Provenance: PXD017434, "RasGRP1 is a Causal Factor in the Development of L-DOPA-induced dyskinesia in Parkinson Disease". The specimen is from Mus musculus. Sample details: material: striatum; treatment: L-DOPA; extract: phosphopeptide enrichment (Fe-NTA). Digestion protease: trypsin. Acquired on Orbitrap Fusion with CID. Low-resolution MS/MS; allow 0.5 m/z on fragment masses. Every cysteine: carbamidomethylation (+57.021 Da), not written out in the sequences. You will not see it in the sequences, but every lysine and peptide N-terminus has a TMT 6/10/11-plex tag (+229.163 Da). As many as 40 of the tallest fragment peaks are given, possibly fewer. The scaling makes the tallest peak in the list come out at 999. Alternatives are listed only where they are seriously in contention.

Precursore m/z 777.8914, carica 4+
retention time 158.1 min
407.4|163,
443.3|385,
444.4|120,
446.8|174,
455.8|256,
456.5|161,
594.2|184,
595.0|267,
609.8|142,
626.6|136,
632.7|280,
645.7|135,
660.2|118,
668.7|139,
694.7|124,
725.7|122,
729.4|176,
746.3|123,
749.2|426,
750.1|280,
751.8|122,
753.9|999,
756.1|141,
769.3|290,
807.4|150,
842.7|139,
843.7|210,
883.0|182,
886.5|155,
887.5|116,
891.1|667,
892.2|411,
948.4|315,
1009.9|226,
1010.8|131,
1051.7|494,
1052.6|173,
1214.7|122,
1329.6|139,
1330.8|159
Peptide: NVPPGLDEYNPFSDSRT[Phospho]PPPGSVK (0.45); NVPPGLDEYNPFSDSRTPPPGS[Phospho]VK (0.25); NVPPGLDEYNPFSDS[Phospho]RTPPPGSVK (0.20); NVPPGLDEYNPFS[Phospho]DSRTPPPGSVK (0.05)
The doubt is over which residue is modified.
Neutral mass: 3107.536 Da
Marked peaks, assuming the first: parent-H3PO4++++ (753.9), y14++ (891.1), b8 (1051.7), b2 (443.3), y15++ (948.4), y12++ (769.3), y15+++ (632.7), y7++ (455.8), b16++ (1009.9), b8 isotope (1052.6), y6++ (407.4), b6 (807.4), y13++ (842.7), y11++ (725.7), b9 (1214.7), b2 isotope (444.4)